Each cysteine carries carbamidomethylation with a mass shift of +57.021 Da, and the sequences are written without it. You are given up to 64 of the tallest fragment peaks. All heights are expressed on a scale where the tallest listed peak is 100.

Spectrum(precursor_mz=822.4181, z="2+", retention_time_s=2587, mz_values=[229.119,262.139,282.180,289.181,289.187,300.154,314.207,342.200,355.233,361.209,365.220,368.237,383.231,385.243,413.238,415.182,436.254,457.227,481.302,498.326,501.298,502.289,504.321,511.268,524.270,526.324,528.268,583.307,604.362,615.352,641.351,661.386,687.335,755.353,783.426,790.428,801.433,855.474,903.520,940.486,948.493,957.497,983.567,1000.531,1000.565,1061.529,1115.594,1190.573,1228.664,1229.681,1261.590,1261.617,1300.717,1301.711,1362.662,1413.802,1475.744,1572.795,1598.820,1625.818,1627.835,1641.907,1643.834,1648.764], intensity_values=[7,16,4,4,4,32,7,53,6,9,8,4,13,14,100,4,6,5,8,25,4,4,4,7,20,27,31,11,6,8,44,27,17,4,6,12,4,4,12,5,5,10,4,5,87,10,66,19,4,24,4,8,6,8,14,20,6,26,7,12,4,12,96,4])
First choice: APITAENFLYYVDK [almost certain]
Modified residues: none
Formula: C78H114N16O23
Theoretical neutral mass: 1642.8243 Da
Matched intensity: 29%
Cleavages seen: 10 of 13
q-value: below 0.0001
Species: Caulobacter vibrioides
Order not fixed by the main ion series: N7-L9, D13-K14
Fragment assignments: y2 = 262.139, y3 = 361.209, y4 = 524.270, y5 = 687.335, y8 = 1061.529, y9 = 1190.573, y10 = 1261.617, y11 = 1362.662, y12 = 1475.744, y13 = 1572.795, b3 = 282.180, b4 = 383.231, b6 = 583.307, b9 = 957.497, b4-H2O = 365.220, b5-H2O = 436.254, b9-NH3 = 940.486, a4 = 355.233, p = 1643.834
Probably co-isolated: IDIALDPLEGTTLAAK [z=2] - b2 = 229.119, y3 = 289.187, b3 = 342.200, b4 = 413.238, b5 = 526.324, y6 = 604.362, b6 = 641.351, y7 = 661.386, y8 = 790.428, y9 = 903.520, y10 = 1000.565, y11 = 1115.594

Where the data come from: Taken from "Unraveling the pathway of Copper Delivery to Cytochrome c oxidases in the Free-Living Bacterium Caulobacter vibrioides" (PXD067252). organism=Caulobacter vibrioides NA1000. Sample conditions: strain: NA1000; material: whole cells. For digestion, trypsin was used. MS/MS acquired on timsTOF Pro.